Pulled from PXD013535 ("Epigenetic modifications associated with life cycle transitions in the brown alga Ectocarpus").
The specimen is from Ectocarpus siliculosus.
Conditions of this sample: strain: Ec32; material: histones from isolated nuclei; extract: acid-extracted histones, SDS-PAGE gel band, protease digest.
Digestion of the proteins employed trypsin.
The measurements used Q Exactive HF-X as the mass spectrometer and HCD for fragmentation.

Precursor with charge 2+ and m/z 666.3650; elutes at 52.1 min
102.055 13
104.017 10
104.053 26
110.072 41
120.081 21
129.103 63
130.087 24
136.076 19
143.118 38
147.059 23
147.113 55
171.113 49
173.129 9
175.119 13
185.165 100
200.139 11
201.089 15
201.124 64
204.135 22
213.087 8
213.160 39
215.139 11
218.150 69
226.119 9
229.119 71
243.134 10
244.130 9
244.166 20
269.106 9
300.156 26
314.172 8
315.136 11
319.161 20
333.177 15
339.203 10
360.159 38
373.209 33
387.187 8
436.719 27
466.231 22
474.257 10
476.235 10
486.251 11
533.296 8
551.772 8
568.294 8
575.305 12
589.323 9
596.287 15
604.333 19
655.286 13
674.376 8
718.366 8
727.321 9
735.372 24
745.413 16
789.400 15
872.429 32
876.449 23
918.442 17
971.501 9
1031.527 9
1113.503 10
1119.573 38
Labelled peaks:
- immonium E, 102.055
- immonium M, 104.053
- y1-H2O, 129.103
- y1-NH3, 130.087
- y1, 147.113
- a2, 185.165
- b2, 213.160
- internal-VGS-H2O, 226.119
- internal-VGS, 244.130
- internal-TTP, 300.156
- b4-H2O, 339.203
- y3, 373.209
- y4, 474.257
- y11-NH3^2+, 551.772
- y5, 575.305
- y6, 674.376
- y7, 745.413
- y8, 876.449
- y11, 1119.573
Proposed peptide: LVGSVMAVTTPEK
ID confidence: very high, 99%
Error: -0.9 ppm; Explained intensity: 36%; Cleavages seen: 8 of 12; Source protein: Voltage dependent anion channel (VDAC, D8LG27); Location: 243-255; Neutral mass: 1330.715 Da; Cleavage: one end was not made by the enzyme; Order not shown by the fragments: L1-V2, G3-V5, P11-E12